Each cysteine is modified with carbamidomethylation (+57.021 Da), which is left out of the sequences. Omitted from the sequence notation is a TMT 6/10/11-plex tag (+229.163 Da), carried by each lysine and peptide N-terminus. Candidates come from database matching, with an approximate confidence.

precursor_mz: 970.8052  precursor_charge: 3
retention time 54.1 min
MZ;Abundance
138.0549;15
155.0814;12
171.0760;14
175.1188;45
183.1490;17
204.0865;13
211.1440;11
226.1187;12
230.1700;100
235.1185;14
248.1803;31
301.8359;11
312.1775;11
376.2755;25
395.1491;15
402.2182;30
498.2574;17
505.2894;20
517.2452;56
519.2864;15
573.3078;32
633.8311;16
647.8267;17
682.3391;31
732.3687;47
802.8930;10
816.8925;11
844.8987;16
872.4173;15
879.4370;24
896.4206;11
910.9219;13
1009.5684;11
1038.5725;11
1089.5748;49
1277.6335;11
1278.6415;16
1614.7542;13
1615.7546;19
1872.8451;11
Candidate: DDKYPCCVHGMPIFPHWHR
P(correct): 0.90
Explained intensity: 37%
Backbone bonds with an ion: 7 of 18
Source protein: Hemocyanin type 1 (A0A7R6RYX0)
Residues: 2980-2998
Measured neutral mass: 2909.394 Da
Cleavage: one end was not made by the enzyme
Residues the ladder does not order: D1-H9, G10-M11, P12-I13, P15-H16
Explained peaks:
* 175.12 = y(1) +R
* 312.18 = y(2) +H
* 498.26 = y(3) +W
* 732.37 = y(5) +PH
* 879.44 = y(6) +F
* 1089.57 = y(8) +PI
* 1277.63 = y(10) +GM
* 230.17 = intact tag
* 1278.64 = y(10)+i

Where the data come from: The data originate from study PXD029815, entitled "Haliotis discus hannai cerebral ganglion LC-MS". The sample was taken from Haliotis discus hannai. Experimental condition: run type: fraction series; material: cerebral ganglion; time of day: 00:00 (group D) and 12:00 (group L) mixed in TMT set. Peptides were produced with trypsin as the protease. The spectra come from LTQ FT, and fragmentation was by HCD.